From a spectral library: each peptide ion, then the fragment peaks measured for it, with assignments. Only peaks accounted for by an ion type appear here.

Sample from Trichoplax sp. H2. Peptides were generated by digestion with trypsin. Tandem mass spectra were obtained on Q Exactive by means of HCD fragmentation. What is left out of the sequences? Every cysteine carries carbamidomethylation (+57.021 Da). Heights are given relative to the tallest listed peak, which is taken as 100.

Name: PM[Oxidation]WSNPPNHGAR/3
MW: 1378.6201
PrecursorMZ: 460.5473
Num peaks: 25
104.053 7 imm M
110.071 63 imm H
129.112 12 imm R
158.092 10 y1-NH3
159.091 36 imm W
175.119 98 y1
181.096 14 b2-CH4SO
229.129 6 y2-NH3
245.096 52 b2
246.156 11 y2
303.178 24 y3
326.169 27 y6²⁺
366.182 10 y7-NH3²⁺
374.695 100 y7²⁺
431.717 7 y8²⁺
439.214 13 precursor-CH4SO³⁺
440.232 33 y4
518.211 7 b4
554.279 14 y5
559.273 28 y10-H2O²⁺
559.760 8 y10-NH3²⁺
568.254 9 b5-CH4SO
632.247 12 b5
651.329 74 y6
748.379 39 y7
Estimated confidence: 0.99